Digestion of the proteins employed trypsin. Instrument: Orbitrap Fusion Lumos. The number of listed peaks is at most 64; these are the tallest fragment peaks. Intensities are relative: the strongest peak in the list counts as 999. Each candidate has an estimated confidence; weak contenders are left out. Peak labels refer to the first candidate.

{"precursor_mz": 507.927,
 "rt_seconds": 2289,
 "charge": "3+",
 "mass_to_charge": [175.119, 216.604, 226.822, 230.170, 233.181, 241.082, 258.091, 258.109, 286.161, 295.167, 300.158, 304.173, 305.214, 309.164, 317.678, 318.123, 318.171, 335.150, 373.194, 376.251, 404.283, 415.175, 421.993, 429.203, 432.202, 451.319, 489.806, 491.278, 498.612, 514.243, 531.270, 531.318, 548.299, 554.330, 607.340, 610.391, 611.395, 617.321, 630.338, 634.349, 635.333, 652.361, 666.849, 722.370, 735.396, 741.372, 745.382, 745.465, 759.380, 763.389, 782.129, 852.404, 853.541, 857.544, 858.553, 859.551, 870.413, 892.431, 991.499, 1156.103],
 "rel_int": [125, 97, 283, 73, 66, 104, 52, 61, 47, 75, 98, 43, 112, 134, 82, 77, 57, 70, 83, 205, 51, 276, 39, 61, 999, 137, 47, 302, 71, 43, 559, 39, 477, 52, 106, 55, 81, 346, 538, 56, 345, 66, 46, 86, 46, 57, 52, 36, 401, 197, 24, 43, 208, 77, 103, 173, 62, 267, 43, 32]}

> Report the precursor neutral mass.
Result 1520.759 Da; calc: (m/z − 1.00728) × 3.

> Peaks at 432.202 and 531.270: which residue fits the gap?
Spacing 99.068 -> valine (V), residue mass 99.068.

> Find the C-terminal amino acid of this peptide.
Arginine, i.e. R.

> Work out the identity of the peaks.
y1 (175.119), y2 (335.150), y3 (432.202), y3^2 (216.604), y4 (531.270), y5 (630.338), y6 (759.380), b1 (376.251), b2 (491.278), b3 (548.299), b4 (635.333), b5 (763.389), b6 (892.431), b7 (991.499), y2-NH3 (318.123), y3-NH3 (415.175), y4-NH3 (514.243), y6-H2O (741.372), y7-NH3 (870.413), b4-H2O (617.321), b5-H2O (745.382), a4 (607.340), a5 (735.396), internal PC[+57.0215] (258.091), internal QE (258.109), whole tag (305.214)

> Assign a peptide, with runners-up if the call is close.
[+304.2071]-ADGSQEVVPC[+57.0215]R
Match confidence: 0.99
Also possible: -

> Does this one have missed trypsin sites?
No missed sites.